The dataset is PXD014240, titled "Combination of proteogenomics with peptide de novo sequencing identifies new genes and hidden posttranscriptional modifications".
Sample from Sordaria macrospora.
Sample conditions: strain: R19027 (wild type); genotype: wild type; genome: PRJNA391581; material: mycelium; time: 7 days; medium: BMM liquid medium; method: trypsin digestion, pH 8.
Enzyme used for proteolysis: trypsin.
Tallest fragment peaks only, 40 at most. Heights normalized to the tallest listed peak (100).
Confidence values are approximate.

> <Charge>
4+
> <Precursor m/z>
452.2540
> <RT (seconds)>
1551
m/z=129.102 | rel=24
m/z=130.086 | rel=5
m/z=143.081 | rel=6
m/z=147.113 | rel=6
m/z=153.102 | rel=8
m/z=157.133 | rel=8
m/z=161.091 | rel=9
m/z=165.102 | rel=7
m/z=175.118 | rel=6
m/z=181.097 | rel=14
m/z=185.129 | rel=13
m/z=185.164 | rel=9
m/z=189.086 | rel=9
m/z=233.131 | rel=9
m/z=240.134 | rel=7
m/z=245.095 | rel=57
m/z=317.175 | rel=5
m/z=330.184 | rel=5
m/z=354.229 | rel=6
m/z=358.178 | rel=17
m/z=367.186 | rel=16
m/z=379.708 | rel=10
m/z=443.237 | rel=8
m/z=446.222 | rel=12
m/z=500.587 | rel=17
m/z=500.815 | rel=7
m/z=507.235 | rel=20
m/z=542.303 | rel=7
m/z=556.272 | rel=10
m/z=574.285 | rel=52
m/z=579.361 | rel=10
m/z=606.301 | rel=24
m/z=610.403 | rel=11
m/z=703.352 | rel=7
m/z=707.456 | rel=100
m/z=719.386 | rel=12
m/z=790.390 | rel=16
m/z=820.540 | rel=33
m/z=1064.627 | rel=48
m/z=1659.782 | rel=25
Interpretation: STEKQPAPM[Oxidation]IPPRPLK
Reliability: confident, 99%
Molecular formula: C80H136N22O23S; Theoretical neutral mass: 1804.9869 Da; Share of listed intensity explained: 59%; Cleavages seen: 8 of 15; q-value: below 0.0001; Protein: Altered inheritance of mitochondria protein 21 (SMACR_03393, A0A8S8ZTY2); Protein's organism: Sordaria macrospora; Measured neutral mass: 1804.987 Da
Explained peaks:
129.102 y1-H2O
130.086 y1-NH3
147.113 y1
161.091 a2
189.086 b2
245.095 int. PM[Oxidation]
354.229 y6++
358.178 int. PM[Oxidation]I
446.222 b4
556.272 b5-H2O
574.285 b5
610.403 y5
707.456 y6
820.540 y7
1064.627 y9